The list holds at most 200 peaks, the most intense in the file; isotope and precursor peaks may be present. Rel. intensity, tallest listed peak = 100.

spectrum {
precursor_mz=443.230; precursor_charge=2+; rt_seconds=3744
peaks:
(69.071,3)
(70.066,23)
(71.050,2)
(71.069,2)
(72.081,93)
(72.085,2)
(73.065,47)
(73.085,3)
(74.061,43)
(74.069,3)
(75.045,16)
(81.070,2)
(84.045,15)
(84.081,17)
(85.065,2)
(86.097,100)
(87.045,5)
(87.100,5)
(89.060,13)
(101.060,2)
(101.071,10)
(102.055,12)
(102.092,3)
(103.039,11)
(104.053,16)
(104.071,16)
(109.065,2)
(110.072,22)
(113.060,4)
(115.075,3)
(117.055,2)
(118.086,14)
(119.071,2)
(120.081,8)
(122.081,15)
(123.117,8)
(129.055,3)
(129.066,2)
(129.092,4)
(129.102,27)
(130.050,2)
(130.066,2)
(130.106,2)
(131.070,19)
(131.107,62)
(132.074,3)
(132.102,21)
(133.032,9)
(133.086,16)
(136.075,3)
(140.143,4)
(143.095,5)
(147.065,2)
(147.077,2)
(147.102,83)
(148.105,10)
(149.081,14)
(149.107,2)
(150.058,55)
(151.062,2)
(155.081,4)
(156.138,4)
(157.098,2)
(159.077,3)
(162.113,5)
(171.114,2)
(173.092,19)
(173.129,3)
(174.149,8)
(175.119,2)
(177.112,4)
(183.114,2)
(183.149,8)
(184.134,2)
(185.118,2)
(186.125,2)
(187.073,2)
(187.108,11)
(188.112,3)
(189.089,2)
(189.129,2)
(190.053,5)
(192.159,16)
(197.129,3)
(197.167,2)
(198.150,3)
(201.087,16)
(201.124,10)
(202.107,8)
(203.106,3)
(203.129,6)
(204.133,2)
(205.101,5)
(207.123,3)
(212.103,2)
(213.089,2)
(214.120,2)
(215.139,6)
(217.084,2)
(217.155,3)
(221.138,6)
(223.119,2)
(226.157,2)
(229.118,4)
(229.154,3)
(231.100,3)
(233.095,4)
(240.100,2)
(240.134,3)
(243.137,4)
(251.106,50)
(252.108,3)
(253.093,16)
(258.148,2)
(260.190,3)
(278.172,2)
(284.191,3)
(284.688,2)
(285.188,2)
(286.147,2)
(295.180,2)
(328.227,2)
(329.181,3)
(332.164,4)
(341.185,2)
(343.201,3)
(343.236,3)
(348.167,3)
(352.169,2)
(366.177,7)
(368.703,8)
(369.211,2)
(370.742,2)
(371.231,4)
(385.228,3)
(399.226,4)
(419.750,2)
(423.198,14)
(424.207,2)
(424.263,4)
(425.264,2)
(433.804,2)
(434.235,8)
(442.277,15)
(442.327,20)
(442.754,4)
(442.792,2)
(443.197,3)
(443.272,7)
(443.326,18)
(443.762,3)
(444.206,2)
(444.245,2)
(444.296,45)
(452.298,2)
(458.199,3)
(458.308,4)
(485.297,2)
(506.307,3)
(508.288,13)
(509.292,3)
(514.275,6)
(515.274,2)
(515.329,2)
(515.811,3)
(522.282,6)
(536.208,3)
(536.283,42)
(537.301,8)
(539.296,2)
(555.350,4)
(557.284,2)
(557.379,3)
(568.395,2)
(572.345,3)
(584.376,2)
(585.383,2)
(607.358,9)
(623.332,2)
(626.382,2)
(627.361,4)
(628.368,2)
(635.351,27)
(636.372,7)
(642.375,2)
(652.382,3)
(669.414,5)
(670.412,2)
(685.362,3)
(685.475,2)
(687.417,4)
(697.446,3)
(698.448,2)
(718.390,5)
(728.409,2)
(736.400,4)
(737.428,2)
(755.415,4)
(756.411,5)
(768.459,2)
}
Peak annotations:
150.058  y(1)
251.106  y(2)
253.093  b(2)
366.177  b(3)
423.198  b(4)
212.103  b(4)++
536.283  b(5)
635.351  b(6)
736.400  b(7)
368.703  b(7)++
233.095  y(2)-H2O
332.164  y(3)-H2O
348.167  b(3)-H2O
718.390  b(7)-H2O
508.288  a(5)
607.358  a(6)
371.231  internal-GIVT
399.226  internal-DIGI
72.081  immonium V
74.061  immonium T
86.097  immonium L/I
104.053  immonium M
110.072  immonium H
73.085  immonium V isotope
87.100  immonium L/I isotope
151.062  y(1) isotope
252.108  y(2) isotope
509.292  a(5) isotope
Candidates:
1. HDIGIVTM | very high, 99%
Monoisotopic mass: 884.4426 Da; Backbone bonds with an ion: 6 of 7; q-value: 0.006; Protein: Adenosine deaminase 2 (ADA2, Q9NZK5); Protein positions: 114-121; Precursor neutral mass: 884.445 Da; Residues whose order the peaks leave open: H1-D2

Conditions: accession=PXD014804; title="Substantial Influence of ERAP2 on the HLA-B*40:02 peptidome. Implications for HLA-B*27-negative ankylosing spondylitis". Taxon: Homo sapiens. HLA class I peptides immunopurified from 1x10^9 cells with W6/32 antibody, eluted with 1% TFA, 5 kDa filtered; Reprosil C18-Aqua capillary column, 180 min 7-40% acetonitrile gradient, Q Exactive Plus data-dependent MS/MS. Take into account that no protease digestion was applied to these peptides. Fragmentation used: HCD.